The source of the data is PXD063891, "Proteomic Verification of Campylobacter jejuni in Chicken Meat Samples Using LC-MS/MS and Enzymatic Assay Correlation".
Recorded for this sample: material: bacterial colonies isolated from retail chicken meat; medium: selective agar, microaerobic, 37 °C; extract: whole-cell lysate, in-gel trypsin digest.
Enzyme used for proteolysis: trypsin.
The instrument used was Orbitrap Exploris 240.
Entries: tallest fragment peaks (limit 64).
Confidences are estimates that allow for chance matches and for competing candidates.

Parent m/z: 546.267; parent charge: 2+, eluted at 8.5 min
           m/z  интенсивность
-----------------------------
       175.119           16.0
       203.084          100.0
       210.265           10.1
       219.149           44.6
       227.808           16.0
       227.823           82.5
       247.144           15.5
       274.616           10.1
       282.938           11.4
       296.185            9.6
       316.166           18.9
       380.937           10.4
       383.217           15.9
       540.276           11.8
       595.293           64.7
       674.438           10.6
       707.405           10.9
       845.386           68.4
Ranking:
  VFSYPDAHR (prob. 99%)
Modified residues: none
Monoisotopic mass: 1090.5196 Da
Share of listed intensity explained: 46%
Measured neutral mass: 1090.519 Da
Order taken from the database: V1-F2, S3-Y4, P5-D6, A7-H8
What each peak is: {"175.12": "y1", "219.15": "a2", "247.14": "b2", "316.17": "b3-H2O", "383.22": "y3", "595.29": "y5", "845.39": "y7"}